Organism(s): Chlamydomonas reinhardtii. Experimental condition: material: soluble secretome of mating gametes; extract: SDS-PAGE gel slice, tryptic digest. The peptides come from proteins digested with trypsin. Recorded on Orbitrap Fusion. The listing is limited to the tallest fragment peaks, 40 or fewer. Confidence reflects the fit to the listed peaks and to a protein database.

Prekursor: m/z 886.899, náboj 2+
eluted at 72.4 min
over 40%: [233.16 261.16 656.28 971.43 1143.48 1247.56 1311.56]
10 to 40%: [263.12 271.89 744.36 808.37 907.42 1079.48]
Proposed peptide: LFSNPAGDYGSM[Oxidation]VNER
Estimated confidence: good
Modified residues: oxidation on M12
Elemental formula: C75H113N21O27S
Calculated monoisotopic mass: 1771.7835 Da
Share of listed intensity explained: 84%
Cleavages seen: 5 of 15
Protein: magnesium chelatase (CHLRE_11g477625v5, A0A2K3D8F4)
Position in protein: 1535-1550
Precursor neutral mass: 1771.783 Da
Residues whose order the peaks leave open: L1-F2, S3-N4, P5-A6, G7-D8, G10-R16
Explained peaks:
- 1311.56: y(12)
- 656.28: y(12)(2+)
- 1247.56: y(12)-CH4SO
- 261.16: b(2)
- 233.16: a(2)
- 971.43: y(8)
- 1143.48: y(10)
- 1079.48: y(10)-CH4SO
- 808.37: y(7)